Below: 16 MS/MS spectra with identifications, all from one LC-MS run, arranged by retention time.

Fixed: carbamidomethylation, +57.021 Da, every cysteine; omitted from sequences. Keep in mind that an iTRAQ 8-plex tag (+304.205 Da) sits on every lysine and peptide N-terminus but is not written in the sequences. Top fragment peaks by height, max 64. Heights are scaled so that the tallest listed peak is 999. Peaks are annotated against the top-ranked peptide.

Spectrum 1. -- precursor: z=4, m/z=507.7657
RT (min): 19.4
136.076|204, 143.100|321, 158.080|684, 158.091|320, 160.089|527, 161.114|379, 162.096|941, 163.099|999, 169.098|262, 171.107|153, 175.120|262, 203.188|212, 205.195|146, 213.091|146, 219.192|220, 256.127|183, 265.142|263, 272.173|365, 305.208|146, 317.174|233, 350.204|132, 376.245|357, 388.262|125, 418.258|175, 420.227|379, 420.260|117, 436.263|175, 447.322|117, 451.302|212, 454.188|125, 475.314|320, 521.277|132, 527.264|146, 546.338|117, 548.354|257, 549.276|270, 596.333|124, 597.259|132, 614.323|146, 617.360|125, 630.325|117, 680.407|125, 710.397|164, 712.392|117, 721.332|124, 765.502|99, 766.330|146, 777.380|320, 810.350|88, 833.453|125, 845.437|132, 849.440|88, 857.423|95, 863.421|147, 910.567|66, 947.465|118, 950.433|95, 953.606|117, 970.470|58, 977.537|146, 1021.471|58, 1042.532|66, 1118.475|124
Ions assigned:
m/z 158.091: y1-NH3
m/z 175.120: y1
m/z 376.245: b1
m/z 420.227: y4
m/z 447.322: a2
m/z 475.314: b2
m/z 766.330: y8
m/z 777.380: y17++
m/z 910.567: b7
m/z 950.433: y10
m/z 1021.471: y11
Match: AVPVAPAPASPGSSDSSAR, 90%
Mods: only the fixed ones | Chemical formula: C79[13C]7H142N25[15N]O30 | Precursor error: -12.5 ppm

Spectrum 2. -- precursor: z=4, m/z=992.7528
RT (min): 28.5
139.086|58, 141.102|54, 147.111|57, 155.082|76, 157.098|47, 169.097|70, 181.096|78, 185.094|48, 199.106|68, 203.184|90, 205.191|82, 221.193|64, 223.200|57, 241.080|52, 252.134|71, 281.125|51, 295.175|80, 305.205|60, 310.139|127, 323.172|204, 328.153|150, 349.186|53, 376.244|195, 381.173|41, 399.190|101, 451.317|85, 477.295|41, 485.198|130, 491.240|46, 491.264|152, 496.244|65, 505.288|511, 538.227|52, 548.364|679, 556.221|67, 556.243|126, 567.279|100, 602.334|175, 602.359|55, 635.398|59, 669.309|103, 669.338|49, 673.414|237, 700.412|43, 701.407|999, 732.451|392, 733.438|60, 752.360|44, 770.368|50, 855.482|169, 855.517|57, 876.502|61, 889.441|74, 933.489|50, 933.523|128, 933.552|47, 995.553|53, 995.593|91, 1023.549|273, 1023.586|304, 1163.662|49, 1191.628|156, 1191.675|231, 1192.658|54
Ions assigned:
m/z 141.102: int PA-CO
m/z 155.082: int PG
m/z 169.097: int PA
m/z 181.096: int PT-H2O
m/z 199.106: int PT
m/z 252.134: int PGP
m/z 376.244: b1
m/z 451.317: y1
m/z 477.295: a2
m/z 485.198: int PGGSGE
m/z 505.288: b2
m/z 548.364: y2
m/z 602.334: b3
m/z 635.398: y3
m/z 673.414: a4
m/z 701.407: b4
m/z 732.451: y4
m/z 855.482: b6
m/z 876.502: y6
m/z 933.523: y7
m/z 1023.586: b8
m/z 1163.662: a10
m/z 1191.628: y9
m/z 1191.675: b10
Match: AEPVPGPAPAPTEAPGGSGEALTSTTEEEGGSPSPK, 90%
Mods: only the fixed ones | Chemical formula: C156[13C]14H271N43[15N]2O63 | Precursor error: +0.6 ppm

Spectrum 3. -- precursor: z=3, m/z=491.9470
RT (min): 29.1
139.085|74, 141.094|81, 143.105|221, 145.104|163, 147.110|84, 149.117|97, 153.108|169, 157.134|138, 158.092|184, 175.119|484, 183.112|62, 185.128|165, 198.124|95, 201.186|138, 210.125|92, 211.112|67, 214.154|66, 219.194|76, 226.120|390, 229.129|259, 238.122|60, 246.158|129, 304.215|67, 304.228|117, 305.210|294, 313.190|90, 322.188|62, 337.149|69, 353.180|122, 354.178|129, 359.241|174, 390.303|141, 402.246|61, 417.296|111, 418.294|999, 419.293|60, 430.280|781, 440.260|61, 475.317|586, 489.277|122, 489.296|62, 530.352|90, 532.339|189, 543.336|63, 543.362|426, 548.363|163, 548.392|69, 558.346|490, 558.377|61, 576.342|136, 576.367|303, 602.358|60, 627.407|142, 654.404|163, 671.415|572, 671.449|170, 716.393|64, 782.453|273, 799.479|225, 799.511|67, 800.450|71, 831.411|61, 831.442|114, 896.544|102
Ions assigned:
m/z 158.092: y1-NH3
m/z 175.119: y1
m/z 305.210: intact tag
m/z 390.303: a1
m/z 402.246: y3
m/z 418.294: b1
m/z 489.277: y4
m/z 602.358: y5
m/z 716.393: y6
m/z 831.442: y7
Match: LPQDNLSNLR, 99%
Mods: only the fixed ones | Chemical formula: C56[13C]7H108N19[15N]O20 | Precursor error: -4.2 ppm

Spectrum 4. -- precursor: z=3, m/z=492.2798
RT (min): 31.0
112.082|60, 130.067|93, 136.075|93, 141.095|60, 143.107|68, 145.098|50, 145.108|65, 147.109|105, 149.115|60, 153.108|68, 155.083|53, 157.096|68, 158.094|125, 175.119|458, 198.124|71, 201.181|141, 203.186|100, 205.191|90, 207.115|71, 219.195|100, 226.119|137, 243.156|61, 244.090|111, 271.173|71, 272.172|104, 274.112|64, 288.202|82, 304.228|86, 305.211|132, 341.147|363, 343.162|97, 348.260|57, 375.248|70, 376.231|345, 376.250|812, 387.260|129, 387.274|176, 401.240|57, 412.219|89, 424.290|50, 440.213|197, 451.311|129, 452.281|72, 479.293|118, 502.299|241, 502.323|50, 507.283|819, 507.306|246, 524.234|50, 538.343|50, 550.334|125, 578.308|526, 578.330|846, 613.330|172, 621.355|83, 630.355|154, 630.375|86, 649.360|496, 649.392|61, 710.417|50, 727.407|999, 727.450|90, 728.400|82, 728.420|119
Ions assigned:
m/z 158.094: y1-NH3
m/z 175.119: y1
m/z 198.124: int PQ-CO
m/z 226.119: int PQ
m/z 244.090: int QD
m/z 271.173: y2-NH3
m/z 288.202: y2
m/z 305.211: intact tag
m/z 341.147: int PQD
m/z 343.162: int QDV
m/z 348.260: a1
m/z 376.250: b1
m/z 387.274: y3
m/z 440.213: int VPQD
m/z 479.293: a2
m/z 502.299: y4
m/z 507.283: b2
m/z 550.334: a3
m/z 578.330: b3
m/z 613.330: y5-NH3
m/z 630.355: y5
m/z 649.360: b4
m/z 727.407: y6
Match: AMAAVPQDVIR, 99%
Mods: only the fixed ones | Chemical formula: C57[13C]7H111N18[15N]O18S | Precursor error: -7.1 ppm

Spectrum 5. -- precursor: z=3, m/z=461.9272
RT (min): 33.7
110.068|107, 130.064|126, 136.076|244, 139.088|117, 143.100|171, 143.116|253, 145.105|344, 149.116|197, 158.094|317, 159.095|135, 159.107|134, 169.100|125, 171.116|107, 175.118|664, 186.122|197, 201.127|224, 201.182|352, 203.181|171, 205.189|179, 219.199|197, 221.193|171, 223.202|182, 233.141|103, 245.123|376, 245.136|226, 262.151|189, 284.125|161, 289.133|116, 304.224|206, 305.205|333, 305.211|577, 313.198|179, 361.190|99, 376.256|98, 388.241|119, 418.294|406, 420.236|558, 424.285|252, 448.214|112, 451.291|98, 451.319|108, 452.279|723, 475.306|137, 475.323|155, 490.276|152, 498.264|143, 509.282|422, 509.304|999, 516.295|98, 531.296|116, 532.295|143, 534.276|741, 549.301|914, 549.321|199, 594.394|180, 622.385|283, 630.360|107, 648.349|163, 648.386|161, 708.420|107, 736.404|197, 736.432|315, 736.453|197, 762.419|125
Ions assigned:
m/z 158.094: y1-NH3
m/z 175.118: y1
m/z 245.123: y2-NH3
m/z 262.151: y2
m/z 305.211: intact tag
m/z 424.285: a1
m/z 452.279: b1
m/z 509.304: b2
m/z 531.296: y5-H2O
m/z 549.301: y5
m/z 594.394: a3
m/z 622.385: b3
m/z 630.360: y6-H2O
m/z 736.432: b4
m/z 762.419: y7
Match: FGLNVSSISR, 90%
Mods: only the fixed ones | Chemical formula: C54[13C]7H102N17[15N]O18 | Precursor error: -16.4 ppm

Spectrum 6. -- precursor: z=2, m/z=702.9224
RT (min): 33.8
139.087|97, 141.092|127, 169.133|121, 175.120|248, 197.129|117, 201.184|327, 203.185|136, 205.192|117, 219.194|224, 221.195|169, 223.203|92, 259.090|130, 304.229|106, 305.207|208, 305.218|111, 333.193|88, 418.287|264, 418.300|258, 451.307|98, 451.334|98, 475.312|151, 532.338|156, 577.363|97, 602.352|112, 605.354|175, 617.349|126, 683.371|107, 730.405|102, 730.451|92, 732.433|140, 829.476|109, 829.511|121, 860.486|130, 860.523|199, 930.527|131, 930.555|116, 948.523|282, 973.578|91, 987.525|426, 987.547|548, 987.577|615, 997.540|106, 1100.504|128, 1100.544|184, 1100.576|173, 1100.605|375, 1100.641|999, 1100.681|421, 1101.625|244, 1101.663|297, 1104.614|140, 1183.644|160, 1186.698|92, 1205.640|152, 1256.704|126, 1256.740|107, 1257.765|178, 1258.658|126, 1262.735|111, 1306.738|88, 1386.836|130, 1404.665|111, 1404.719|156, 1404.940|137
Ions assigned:
m/z 175.120: y1
m/z 305.207: intact tag
m/z 333.193: y3
m/z 418.300: b1
m/z 475.312: b2
m/z 602.352: y6
m/z 730.405: y7
m/z 829.476: y8
m/z 860.523: b6
m/z 930.527: y9
m/z 973.578: b7
m/z 987.547: y10
Match: LGTVQGIVGTR, 99%
Mods: only the fixed ones | Chemical formula: C54[13C]7H109N18[15N]O18 | Precursor error: -7.2 ppm

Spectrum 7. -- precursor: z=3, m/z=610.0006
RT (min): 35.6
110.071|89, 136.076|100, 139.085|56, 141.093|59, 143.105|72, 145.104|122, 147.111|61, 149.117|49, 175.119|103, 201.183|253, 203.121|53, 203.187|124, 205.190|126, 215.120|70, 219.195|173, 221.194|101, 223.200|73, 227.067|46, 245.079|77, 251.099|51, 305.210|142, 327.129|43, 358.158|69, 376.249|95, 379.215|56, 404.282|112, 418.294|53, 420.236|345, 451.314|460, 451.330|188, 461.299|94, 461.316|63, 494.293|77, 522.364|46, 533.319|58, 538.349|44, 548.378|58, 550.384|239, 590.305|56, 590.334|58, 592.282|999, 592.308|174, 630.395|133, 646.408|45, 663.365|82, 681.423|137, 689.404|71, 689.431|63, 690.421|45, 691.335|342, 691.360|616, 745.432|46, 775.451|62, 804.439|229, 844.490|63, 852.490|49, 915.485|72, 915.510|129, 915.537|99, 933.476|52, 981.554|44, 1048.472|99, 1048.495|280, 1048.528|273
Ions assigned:
m/z 305.210: intact tag
m/z 358.158: int IED
m/z 420.236: b1
m/z 451.314: y1
m/z 550.384: y2
m/z 592.282: b3
m/z 681.423: y3
m/z 691.360: b4
m/z 804.439: b5
m/z 933.476: b6
m/z 1048.495: b7
Match: DGDVIEDVMVK, 99%
Mods: only the fixed ones | Chemical formula: C65[13C]14H134N18[15N]2O26S | Precursor error: -6.0 ppm

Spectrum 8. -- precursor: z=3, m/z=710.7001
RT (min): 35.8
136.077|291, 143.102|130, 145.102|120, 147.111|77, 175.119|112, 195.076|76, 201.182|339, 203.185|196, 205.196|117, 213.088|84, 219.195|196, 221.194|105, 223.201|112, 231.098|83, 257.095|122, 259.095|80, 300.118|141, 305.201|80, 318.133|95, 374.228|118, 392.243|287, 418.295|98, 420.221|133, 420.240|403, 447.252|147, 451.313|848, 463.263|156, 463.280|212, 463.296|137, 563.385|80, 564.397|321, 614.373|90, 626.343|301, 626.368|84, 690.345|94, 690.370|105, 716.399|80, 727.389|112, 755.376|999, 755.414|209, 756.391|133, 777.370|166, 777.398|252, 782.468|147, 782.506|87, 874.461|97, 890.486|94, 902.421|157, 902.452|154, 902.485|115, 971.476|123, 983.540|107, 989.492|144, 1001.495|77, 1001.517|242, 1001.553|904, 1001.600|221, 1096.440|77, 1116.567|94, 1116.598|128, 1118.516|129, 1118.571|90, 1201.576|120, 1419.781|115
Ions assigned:
m/z 136.077: imm(Y)
m/z 392.243: b1
m/z 447.252: y5-H2O++
m/z 451.313: y1
m/z 463.280: b2
m/z 564.397: y2
m/z 626.343: b3
m/z 727.389: a4
m/z 755.376: b4
m/z 782.468: y4
m/z 874.461: a5
m/z 902.452: b5
m/z 971.476: b6-H2O
m/z 989.492: b6
m/z 1118.516: b7
m/z 1201.576: b8-H2O
Match: SAYEFSETESMLK, 99%
Mods: only the fixed ones | Chemical formula: C80[13C]14H148N20[15N]2O31S | Precursor error: -1.3 ppm

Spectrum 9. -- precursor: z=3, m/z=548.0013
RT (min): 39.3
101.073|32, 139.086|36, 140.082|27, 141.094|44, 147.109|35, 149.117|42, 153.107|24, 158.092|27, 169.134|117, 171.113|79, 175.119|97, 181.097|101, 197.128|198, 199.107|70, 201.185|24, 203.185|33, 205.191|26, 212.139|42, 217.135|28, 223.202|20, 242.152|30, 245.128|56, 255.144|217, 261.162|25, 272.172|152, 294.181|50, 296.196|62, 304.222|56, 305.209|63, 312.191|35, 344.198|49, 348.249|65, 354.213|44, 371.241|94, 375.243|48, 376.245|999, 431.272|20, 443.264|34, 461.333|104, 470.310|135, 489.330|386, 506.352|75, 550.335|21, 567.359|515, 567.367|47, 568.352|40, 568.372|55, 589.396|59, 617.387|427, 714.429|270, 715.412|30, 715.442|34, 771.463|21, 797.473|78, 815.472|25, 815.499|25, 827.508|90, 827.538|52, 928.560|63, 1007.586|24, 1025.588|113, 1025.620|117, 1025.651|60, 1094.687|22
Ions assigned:
m/z 158.092: y1-NH3
m/z 169.134: int PV-CO
m/z 171.113: int PT-CO
m/z 175.119: y1
m/z 181.097: int PT-H2O
m/z 197.128: int PV
m/z 199.107: int PT
m/z 217.135: int FP-CO
m/z 242.152: int LQ
m/z 245.128: int FP
m/z 255.144: y2-NH3
m/z 261.162: int IF
m/z 272.172: y2
m/z 294.181: int PTI-H2O
m/z 296.196: int PVV
m/z 312.191: int PTI
m/z 344.198: int FPV
m/z 348.249: a1
m/z 354.213: y3-NH3
m/z 371.241: y3
m/z 376.245: b1
m/z 443.264: int FPVV
m/z 461.333: a2
m/z 470.310: y4
m/z 489.330: b2
m/z 550.335: y5-NH3
m/z 567.359: y5
m/z 589.396: a3
m/z 617.387: b3
m/z 714.429: y6
m/z 797.473: b5-H2O
m/z 815.499: b5
m/z 827.508: y7
m/z 928.560: b6
m/z 1007.586: y9-H2O
m/z 1025.620: y9
Match: ALQPTIFPVVPR, 99%
Mods: only the fixed ones | Chemical formula: C71[13C]7H128N19[15N]O18 | Precursor error: -6.1 ppm

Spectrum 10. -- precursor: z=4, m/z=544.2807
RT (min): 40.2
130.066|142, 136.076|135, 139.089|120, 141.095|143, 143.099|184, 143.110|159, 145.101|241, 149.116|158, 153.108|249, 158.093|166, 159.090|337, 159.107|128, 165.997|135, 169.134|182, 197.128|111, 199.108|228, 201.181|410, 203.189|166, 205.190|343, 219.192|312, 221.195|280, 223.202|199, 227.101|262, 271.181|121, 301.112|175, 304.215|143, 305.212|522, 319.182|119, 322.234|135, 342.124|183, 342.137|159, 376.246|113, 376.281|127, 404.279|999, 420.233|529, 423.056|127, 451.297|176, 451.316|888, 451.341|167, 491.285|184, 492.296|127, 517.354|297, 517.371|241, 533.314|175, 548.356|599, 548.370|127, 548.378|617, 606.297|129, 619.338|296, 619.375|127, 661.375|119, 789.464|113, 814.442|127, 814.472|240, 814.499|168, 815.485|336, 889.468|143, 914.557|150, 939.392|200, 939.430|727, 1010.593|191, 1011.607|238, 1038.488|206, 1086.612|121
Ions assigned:
m/z 305.212: intact tag
m/z 420.233: b1
m/z 451.316: y1
m/z 533.314: b2
m/z 661.375: b3
Match: DLQGAMDDLDVDMK, 90%
Mods: only the fixed ones | Chemical formula: C77[13C]14H152N22[15N]2O32S2 | Precursor error: +3.7 ppm

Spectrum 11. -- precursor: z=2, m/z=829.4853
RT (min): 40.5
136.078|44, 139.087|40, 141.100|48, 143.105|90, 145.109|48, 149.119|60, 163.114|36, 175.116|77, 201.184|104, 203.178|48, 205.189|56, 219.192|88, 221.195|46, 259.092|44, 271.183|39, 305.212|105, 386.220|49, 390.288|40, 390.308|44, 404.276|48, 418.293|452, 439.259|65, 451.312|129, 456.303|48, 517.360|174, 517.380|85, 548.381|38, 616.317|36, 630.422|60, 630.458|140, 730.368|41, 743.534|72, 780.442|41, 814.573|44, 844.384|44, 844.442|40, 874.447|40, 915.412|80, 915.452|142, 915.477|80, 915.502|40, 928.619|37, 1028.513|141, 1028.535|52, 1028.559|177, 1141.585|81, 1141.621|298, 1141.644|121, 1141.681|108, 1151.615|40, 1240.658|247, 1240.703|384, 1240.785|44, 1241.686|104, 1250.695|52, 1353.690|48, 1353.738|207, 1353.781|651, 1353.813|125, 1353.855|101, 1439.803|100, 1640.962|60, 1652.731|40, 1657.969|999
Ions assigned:
m/z 175.116: y1
m/z 305.212: intact tag
m/z 390.308: a1
m/z 418.293: b1
m/z 517.360: b2
m/z 616.317: y5
m/z 630.458: b3
m/z 730.368: y6
m/z 743.534: b4
m/z 814.573: b5
m/z 915.452: y8
m/z 928.619: b6
m/z 1028.535: y9
m/z 1141.621: y10
m/z 1240.703: y11
m/z 1353.738: b10-NH3
m/z 1657.969: precursor
Match: LVILANNCPALR, 99%
Mods: only the fixed ones | Chemical formula: C66[13C]7H128N21[15N]O19S | Precursor error: -5.5 ppm

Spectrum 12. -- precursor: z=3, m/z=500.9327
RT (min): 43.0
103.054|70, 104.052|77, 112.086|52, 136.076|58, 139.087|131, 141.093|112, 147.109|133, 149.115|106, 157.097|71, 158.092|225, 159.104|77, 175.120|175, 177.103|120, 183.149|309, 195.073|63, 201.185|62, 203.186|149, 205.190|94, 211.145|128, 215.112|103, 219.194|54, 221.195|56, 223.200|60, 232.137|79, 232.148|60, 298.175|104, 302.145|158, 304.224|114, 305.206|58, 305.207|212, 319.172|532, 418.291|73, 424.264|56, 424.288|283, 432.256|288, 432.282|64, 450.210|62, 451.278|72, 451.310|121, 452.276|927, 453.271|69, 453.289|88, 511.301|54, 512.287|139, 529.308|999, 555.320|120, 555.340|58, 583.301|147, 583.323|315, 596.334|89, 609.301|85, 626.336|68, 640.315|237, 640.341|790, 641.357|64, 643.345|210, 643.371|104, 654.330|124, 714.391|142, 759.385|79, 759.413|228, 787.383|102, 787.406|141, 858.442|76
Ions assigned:
m/z 104.052: imm(M)
m/z 112.086: imm(R-NH3)
m/z 158.092: y1-NH3
m/z 175.120: y1
m/z 183.149: int PL-CO
m/z 211.145: int PL
m/z 215.112: y2-NH3
m/z 232.137: y2
m/z 298.175: int PLS
m/z 302.145: y3-NH3
m/z 319.172: y3
m/z 424.288: a1
m/z 432.256: y4
m/z 452.276: b1
m/z 511.301: y5-H2O
m/z 512.287: y5-NH3
m/z 529.308: y5
m/z 555.320: a2
m/z 583.323: b2
m/z 626.336: y6-NH3
m/z 640.341: b3
m/z 643.345: y6
m/z 714.391: y7
m/z 759.413: a4
m/z 787.406: b4
m/z 858.442: b5
Match: FMGFANPLSGR, 99%
Mods: only the fixed ones | Chemical formula: C61[13C]7H105N18[15N]O17S | Precursor error: -6.6 ppm

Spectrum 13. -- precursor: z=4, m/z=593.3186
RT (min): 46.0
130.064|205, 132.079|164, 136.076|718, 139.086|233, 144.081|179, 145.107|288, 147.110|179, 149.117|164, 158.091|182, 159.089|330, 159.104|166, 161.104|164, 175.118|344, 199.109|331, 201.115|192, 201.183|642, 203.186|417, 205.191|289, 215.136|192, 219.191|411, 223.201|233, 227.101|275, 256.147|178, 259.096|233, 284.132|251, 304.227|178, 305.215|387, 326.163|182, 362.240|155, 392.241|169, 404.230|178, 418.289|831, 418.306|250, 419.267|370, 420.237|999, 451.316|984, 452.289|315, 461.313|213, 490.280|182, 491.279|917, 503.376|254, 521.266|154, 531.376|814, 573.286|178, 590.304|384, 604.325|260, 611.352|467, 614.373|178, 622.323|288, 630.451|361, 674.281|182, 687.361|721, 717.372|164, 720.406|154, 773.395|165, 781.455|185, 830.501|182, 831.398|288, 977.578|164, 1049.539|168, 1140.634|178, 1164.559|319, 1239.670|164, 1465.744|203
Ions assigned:
m/z 305.215: intact tag
m/z 392.241: a1
m/z 420.237: b1
m/z 451.316: y1
m/z 491.279: b2
m/z 611.352: y2
m/z 717.372: b4
m/z 781.455: y4
m/z 1164.559: b9
Match: DAPEGGFDAILQAAVCK, 90%
Mods: only the fixed ones | Chemical formula: C90[13C]14H168N26[15N]2O32S | Precursor error: -2.4 ppm

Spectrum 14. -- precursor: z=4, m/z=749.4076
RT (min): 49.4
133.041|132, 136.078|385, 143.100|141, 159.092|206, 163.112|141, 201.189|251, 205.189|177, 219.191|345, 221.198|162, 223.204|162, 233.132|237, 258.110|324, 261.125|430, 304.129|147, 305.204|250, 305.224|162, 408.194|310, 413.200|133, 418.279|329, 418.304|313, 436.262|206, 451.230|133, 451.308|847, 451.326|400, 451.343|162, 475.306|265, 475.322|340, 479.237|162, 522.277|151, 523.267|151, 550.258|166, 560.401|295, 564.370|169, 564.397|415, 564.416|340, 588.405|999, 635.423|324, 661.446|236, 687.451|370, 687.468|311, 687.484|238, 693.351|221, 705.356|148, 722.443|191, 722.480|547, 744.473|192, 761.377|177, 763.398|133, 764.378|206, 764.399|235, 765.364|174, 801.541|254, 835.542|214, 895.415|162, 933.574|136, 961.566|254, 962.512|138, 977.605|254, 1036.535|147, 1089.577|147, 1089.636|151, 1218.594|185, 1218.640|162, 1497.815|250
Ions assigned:
m/z 133.041: imm(C(cam))
m/z 136.078: imm(Y)
m/z 408.194: int PYF
m/z 418.279: y5++
m/z 418.304: b1
m/z 451.326: y1
m/z 475.322: b2
m/z 560.401: a3
m/z 564.397: y2
m/z 588.405: b3
m/z 687.468: b4
m/z 722.480: y4
m/z 835.542: y5
m/z 1218.640: b9
m/z 1497.815: precursor++
Match: IGIVGGCQEYTGAPYFAAISALK, 90%
Mods: only the fixed ones | Chemical formula: C123[13C]14H216N32[15N]2O38S | Precursor error: -4.4 ppm

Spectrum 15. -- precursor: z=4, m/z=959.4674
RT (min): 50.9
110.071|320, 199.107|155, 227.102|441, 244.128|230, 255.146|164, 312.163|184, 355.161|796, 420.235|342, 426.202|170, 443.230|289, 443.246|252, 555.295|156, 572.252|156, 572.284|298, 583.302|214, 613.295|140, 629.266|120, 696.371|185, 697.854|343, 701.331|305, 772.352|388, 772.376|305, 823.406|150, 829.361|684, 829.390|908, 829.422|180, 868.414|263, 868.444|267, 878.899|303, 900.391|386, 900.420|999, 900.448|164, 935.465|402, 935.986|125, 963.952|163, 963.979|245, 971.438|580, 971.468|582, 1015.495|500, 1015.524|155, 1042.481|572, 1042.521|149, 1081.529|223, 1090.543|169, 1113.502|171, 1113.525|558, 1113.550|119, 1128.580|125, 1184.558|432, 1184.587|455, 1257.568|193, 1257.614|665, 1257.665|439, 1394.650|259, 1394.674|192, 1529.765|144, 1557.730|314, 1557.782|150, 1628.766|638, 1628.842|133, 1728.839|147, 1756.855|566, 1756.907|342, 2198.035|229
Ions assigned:
m/z 110.071: imm(H)
m/z 199.107: int PE-CO
m/z 227.102: int PE
m/z 255.146: y2-NH3
m/z 312.163: y3-NH3
m/z 355.161: int PEQ
m/z 420.235: b1
m/z 426.202: y5-NH3
m/z 443.230: y5
m/z 555.295: a2
m/z 572.284: y6
m/z 583.302: b2
m/z 696.371: b3
m/z 697.854: b9++
m/z 701.331: y7
m/z 772.352: y8
m/z 829.390: y9
m/z 868.444: b5
m/z 900.420: y10
m/z 935.465: b13++
m/z 963.979: b14++
m/z 971.468: y11
m/z 1015.495: b6
m/z 1042.481: y12
m/z 1090.543: b17-H2O++
m/z 1113.525: y13
m/z 1128.580: b7
m/z 1184.558: y14
m/z 1257.614: b8
m/z 1394.650: y16-NH3
m/z 1394.674: b9
m/z 1557.730: b10
m/z 1628.766: b11
m/z 1728.839: a12
m/z 1756.855: b12
m/z 2198.035: b17
Match: DYLGDFIEHYAQLGPSSPEQVAAAAAGAEEGGGPR, 99%
Mods: only the fixed ones | Chemical formula: C161[13C]7H252N45[15N]O57 | Precursor error: -0.9 ppm

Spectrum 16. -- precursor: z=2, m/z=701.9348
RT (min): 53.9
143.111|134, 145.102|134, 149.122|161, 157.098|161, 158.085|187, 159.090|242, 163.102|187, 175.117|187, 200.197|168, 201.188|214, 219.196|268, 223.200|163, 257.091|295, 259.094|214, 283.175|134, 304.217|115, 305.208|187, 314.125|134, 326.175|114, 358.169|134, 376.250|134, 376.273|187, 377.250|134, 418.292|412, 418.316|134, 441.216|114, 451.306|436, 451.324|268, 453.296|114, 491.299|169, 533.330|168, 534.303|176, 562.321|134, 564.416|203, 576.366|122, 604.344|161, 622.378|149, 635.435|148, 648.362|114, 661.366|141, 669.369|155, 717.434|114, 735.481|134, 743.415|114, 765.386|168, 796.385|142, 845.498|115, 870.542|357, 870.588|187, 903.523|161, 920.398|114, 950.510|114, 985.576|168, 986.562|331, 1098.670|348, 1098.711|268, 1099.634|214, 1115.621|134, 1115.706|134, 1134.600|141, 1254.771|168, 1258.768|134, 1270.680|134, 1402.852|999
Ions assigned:
m/z 159.090: imm(W)
m/z 175.117: y1
m/z 305.208: intact tag
m/z 418.292: b1
m/z 533.330: b2
m/z 576.366: a3
m/z 604.344: b3
m/z 717.434: b4
m/z 870.542: y7
m/z 903.523: b5
m/z 985.576: y8
m/z 1402.852: precursor
Match: LDALWVLLR, 98%
Mods: only the fixed ones | Chemical formula: C60[13C]7H111N16[15N]O15 | Precursor error: -7.1 ppm

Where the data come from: The sample under study is from Felis catus. Tissue lysed in urea/thiourea, trypsin digestion, 8-plex iTRAQ labelling, SCX into 20 fractions, nanoLC on C18, TripleTOF 5600 data-dependent acquisition. Proteins were cut into peptides with trypsin. The data come from TripleTOF 5600.